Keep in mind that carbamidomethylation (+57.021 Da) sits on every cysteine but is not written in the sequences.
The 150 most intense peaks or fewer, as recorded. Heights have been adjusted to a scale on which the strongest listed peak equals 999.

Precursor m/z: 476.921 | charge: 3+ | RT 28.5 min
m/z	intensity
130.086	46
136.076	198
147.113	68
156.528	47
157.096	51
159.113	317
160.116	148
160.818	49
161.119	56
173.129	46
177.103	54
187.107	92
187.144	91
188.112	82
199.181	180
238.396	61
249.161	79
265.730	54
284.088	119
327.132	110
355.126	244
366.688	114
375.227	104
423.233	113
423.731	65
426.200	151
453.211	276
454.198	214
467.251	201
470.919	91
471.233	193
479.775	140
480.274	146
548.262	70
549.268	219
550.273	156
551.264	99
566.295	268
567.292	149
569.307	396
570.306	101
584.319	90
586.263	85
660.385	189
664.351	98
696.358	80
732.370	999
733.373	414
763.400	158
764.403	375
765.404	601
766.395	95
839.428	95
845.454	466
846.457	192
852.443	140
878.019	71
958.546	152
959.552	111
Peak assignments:
mz,ion
147.113,y1+
375.227,y3+
569.307,y5+
732.370,y6+
366.688,y6++
845.454,y7+
423.233,y7++
958.546,y8+
479.775,y8++
584.319,b11++
130.086,y1-NH3+
284.088,b3-NH3+
355.126,b4-NH3+
453.211,b5-H2O+
454.198,b5-NH3+
566.295,b6-H2O+
470.919,precursor-H2O+++
136.076,Y immonium
423.731,y7++ 13C
480.274,y8++ 13C
570.306,y5+ 13C
733.373,y6+ 13C
846.457,y7+ 13C
959.552,y8+ 13C
Proposed sequence: QGDAVLLYGHLDK (almost certain, 99%)
Intensity explained: 52% | Neutral mass: 1427.741 Da | Order not shown by the fragments: Q1-V5, G9-H10

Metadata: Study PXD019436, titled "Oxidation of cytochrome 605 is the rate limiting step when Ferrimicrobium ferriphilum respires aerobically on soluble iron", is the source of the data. The biological material was derived from Ferrimicrobium acidiphilum DSM 19497. The sample: strain: DSM 19497; material: cells. Peptides were produced with trypsin as the protease. MS instrument: Orbitrap Fusion | fragmentation: HCD.